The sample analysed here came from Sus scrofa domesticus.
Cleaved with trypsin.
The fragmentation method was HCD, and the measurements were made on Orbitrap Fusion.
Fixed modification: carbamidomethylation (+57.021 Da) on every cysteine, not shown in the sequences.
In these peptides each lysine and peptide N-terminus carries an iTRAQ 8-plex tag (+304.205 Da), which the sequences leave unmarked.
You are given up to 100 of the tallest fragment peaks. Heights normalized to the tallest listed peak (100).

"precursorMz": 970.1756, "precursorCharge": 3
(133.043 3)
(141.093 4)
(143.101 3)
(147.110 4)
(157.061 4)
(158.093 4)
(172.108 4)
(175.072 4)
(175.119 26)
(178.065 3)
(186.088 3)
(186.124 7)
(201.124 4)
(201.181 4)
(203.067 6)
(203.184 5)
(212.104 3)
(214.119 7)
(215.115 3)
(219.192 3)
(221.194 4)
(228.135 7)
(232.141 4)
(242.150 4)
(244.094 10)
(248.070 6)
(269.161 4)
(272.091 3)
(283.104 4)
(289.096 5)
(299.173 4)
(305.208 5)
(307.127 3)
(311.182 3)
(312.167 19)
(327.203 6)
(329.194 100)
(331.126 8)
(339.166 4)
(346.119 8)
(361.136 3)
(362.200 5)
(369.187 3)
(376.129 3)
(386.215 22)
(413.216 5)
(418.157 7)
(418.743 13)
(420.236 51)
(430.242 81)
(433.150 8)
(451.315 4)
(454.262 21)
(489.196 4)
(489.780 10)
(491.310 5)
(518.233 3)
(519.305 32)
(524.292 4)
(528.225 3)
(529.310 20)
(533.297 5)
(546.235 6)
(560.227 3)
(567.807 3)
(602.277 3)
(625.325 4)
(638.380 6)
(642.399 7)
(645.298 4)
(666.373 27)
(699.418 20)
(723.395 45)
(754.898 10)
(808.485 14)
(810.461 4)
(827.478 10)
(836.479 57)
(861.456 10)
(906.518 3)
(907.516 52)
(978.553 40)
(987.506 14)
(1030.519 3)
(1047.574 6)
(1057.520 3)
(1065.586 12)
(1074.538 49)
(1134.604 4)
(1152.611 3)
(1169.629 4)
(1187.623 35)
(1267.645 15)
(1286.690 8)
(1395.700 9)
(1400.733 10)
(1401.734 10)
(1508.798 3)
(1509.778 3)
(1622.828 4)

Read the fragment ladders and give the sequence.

The neutral mass calculated from the precursor m/z 970.1756 and charge 3+ is 2907.505 Da.

y series | from C-terminus | start H2O + H+ (19.018):
y1 175.119: +156.101 = R
y2 232.141: +57.022 = G
y3 329.194: +97.053 = P
y4 430.242: +101.048 = T
y5 529.310: +99.068 = V
y6 642.399: +113.089 = L/I
y7 699.418: +57.019 = G
y8 827.478: +128.060 = Q
y9 987.506: +160.028 = C(+57.02)
y10 1074.538: +87.032 = S
y11 1187.623: +113.085 = L/I
y12 1286.690: +99.067 = V
y13 1400.733: +114.043 = N
From the final y ion to the whole peptide (MH+): 1507.78 = an unread stretch

b ions: N-terminus first, starting mass one proton (1.007):
b1 420.236: +419.229 = D with the terminal +304.21
b2 519.305: +99.069 = V
b3 666.373: +147.068 = F
b4 723.395: +57.022 = G
b5 836.479: +113.084 = L/I
b6 907.516: +71.037 = A
b7 978.553: +71.037 = A
b8 1065.586: +87.033 = S
b9 1152.611: +87.025 = S
b10 1267.645: +115.034 = D
b11 1395.700: +128.055 = Q
b12 1508.798: +113.098 = L/I
b13 1622.828: +114.030 = N

The matching peptide is DVFGLAASSDQLNVISCQGLVTPGR; 2907.507 Da is its calculated mass. The ladders do not distinguish L from I.

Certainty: 0.99
Fragment assignments:
- immonium C(cam), 133.043
- int. SS-H2O, 157.061
- y1-NH3, 158.093
- int. SS, 175.072
- y1, 175.119
- int. QG, 186.088
- int. NV-CO, 186.124
- int. IS, 201.124
- int. SD, 203.067
- int. NV, 214.119
- y2-NH3, 215.115
- int. LN, 228.135
- y2, 232.141
- int. QL, 242.150
- int. DQ, 244.094
- int. SC, 248.070
- int. CQ, 289.096
- int. QGL, 299.173
- y3-H2O, 311.182
- y3-NH3, 312.167
- int. LNV, 327.203
- y3, 329.194
- int. SDQ, 331.126
- int. CQG, 346.119
- int. ASSD, 361.136
- int. SCQ, 376.129
- y4-NH3, 413.216
- int. SSDQ, 418.157
- b1, 420.236
- y4, 430.242
- int. SCQG, 433.150
- a2, 491.310
- b2, 519.305
- y5, 529.310
- a3, 638.380
- y6, 642.399
- b3, 666.373
- y7, 699.418
- b4, 723.395
- a5, 808.485
- y8-NH3, 810.461
- y8, 827.478
- b5, 836.479
- b6, 907.516
- b7, 978.553
- y9, 987.506
- b8-H2O, 1047.574
- y10-NH3, 1057.520
- b8, 1065.586
- y10, 1074.538
- b9-H2O, 1134.604
- b9, 1152.611
- y11-H2O, 1169.629
- y11, 1187.623
- b10, 1267.645
- y12, 1286.690
- b11, 1395.700
- y13, 1400.733
- y13 isotope, 1401.734
- b12, 1508.798
- b13, 1622.828